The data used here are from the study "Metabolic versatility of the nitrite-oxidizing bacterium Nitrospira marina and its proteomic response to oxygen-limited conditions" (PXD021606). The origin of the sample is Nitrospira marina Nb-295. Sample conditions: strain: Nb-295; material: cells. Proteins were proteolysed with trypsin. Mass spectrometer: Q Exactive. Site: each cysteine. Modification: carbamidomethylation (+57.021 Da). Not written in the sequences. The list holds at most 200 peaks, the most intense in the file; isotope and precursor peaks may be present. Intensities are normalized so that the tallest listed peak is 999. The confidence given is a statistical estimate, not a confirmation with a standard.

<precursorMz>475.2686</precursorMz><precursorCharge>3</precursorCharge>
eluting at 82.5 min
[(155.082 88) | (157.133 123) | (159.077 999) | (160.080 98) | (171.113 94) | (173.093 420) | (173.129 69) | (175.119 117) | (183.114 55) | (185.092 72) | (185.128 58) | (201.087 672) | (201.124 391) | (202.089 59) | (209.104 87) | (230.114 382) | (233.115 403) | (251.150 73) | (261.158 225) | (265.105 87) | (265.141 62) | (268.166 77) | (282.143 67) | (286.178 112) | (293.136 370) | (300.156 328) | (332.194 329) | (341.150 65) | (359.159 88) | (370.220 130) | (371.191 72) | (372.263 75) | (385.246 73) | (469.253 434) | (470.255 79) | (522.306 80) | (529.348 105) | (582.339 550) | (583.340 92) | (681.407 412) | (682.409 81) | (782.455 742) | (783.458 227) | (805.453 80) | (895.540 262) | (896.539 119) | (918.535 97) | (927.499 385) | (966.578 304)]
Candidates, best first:
1. SAAEVALTVLHAGGK [99%]
Modified residues: none
Formula: C62H106N18O20
Calculated monoisotopic mass: 1422.7831 Da
Precursor mass error: +0.6 ppm
Bond coverage: 11 of 14
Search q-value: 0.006
What each peak is: 159.077 -> b2; 782.455 -> y8; 201.087 -> int AE; 582.339 -> y6; 469.253 -> y5; 173.093 -> int AE-CO; 681.407 -> y7; 201.124 -> int TV; 230.114 -> b3; 332.194 -> y4; 300.156 -> int AEV; 966.578 -> y10; 895.540 -> y9; 783.458 -> y8 isotope; 261.158 -> y3; 157.133 -> int AL-CO; 896.539 -> y9 isotope; 286.178 -> int ALT; 160.080 -> b2 isotope; 171.113 -> int VA; 583.340 -> y6 isotope; 359.159 -> b4; 209.104 -> int HA; 682.409 -> y7 isotope; 470.255 -> y5 isotope; 268.166 -> int ALT-H2O; 385.246 -> int VALT; 251.150 -> int LH; 371.191 -> int AAEV; 173.129 -> int TV-CO; 341.150 -> b4-H2O; 202.089 -> int AE isotope; 185.128 -> int AL; 183.114 -> int TV-H2O